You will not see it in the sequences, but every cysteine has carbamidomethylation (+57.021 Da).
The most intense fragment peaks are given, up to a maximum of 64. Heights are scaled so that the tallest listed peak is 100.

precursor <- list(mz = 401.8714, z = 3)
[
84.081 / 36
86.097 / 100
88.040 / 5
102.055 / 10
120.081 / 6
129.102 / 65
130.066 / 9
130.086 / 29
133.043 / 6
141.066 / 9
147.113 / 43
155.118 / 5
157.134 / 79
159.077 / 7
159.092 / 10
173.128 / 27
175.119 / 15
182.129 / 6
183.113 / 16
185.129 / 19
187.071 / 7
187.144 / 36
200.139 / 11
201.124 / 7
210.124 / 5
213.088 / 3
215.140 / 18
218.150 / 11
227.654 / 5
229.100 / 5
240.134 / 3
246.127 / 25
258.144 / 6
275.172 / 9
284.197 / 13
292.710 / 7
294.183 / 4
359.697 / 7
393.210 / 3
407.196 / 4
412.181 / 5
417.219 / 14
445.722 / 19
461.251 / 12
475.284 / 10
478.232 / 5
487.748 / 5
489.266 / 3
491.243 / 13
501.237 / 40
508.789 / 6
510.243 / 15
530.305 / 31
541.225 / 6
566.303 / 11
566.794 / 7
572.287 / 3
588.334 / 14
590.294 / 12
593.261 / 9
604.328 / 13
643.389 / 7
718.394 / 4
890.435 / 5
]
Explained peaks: y1 = 147.113; y2 = 218.150; y3 = 275.172; y4 = 461.251; y5 = 590.294; y6 = 718.394; y6++ = 359.697; y8 = 890.435; y8++ = 445.722; y9++ = 510.243; b2 = 185.129; y1-H2O = 129.102; y1-NH3 = 130.086; y2-H2O = 200.139; y2-NH3 = 201.124; y3-NH3 = 258.144; y5-H2O = 572.287; y9-H2O++ = 501.237; a2 = 157.134; int. EG-CO = 159.077; int. EG = 187.071; Imm-K-NH3 = 84.081; Imm-L/I = 86.097; Imm-D = 88.040; Imm-E = 102.055; Imm-W = 159.092
Ranking:
- ALEGDKEWGAK - very strong
Modified residues: none
Formula: C53H82N14O18
Matched intensity: 59%
Cleavages seen: 8 of 10
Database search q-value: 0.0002
Protein match: Elongation factor Tu (tuf, Q0RRS3)
Location: 180-190
Protein's organism: Frankia alni
Observed mass: 1202.592 Da
Residues whose order the peaks leave open: A1-L2, G4-D5

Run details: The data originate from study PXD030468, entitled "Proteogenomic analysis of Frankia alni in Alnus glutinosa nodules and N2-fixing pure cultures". Sampled organism(s): Frankia alni. Pellets lysed in LDS buffer with bead-beating, short SDS-PAGE, single-band in-gel reduction, iodoacetamide alkylation and trypsin digestion. NanoLC C18 60 min gradient on a Q Exactive HF, Top20 data-dependent acquisition, spectral counting. Experimental condition: strain: ACN14a. Proteolysis was carried out with trypsin. The mass spectrometer used for acquisition was Q Exactive HF.